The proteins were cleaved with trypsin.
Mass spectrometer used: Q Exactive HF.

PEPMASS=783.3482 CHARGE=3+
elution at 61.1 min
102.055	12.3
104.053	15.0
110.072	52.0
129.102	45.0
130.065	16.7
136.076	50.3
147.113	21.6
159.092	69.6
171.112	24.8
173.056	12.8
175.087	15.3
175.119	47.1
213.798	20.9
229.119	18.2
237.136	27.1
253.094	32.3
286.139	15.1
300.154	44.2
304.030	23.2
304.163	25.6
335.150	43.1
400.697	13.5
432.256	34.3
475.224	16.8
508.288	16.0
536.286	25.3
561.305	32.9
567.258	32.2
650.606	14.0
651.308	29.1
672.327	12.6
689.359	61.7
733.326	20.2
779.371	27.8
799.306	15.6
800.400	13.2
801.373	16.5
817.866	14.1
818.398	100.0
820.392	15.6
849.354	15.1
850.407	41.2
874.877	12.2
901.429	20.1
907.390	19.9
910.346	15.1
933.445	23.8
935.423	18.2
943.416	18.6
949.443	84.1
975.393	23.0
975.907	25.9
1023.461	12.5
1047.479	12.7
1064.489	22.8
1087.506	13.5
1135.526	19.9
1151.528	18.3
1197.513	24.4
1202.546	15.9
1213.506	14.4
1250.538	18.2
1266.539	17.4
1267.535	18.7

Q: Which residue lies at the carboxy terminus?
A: Arginine, i.e. R.

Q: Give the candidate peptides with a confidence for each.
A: IGEVHDGAATM[Oxidation]DWMEQEKER - 98%

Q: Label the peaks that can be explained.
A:
m/z 175.119: y1
m/z 304.163: y2
m/z 432.256: y3
m/z 561.305: y4
m/z 689.359: y5
m/z 818.398: y6
m/z 949.443: y7
m/z 475.224: y7 2+
m/z 1135.526: y8
m/z 1250.538: y9
m/z 849.354: y14 2+
m/z 975.393: y16 2+
m/z 171.112: b2
m/z 300.154: b3
m/z 536.286: b5
m/z 651.308: b6
m/z 779.371: b8
m/z 850.407: b9
m/z 1213.506: b12
m/z 672.327: y5-NH3
m/z 800.400: y6-H2O
m/z 801.373: y6-NH3
m/z 400.697: y6-H2O 2+
m/z 943.416: y16-CH4SO 2+
m/z 933.445: b10-H2O
m/z 508.288: a5
m/z 173.056: int(DG)
m/z 229.119: int(EV)
m/z 237.136: int(VH)
m/z 253.094: int(HD)
m/z 286.139: int(GEV)
m/z 102.055: imm(E)
m/z 104.053: imm(M)
m/z 110.072: imm(H)
m/z 159.092: imm(W)

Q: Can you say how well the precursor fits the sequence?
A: The expected m/z is 783.3476, making the error +0.8 ppm.

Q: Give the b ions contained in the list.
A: b2, b3, b5, b6, b8, b9 and b12.

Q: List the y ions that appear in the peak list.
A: y1, y2, y3, y4, y5, y6, y7, y8, y9, y14 and y16.

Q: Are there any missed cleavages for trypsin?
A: n = 1; after K18.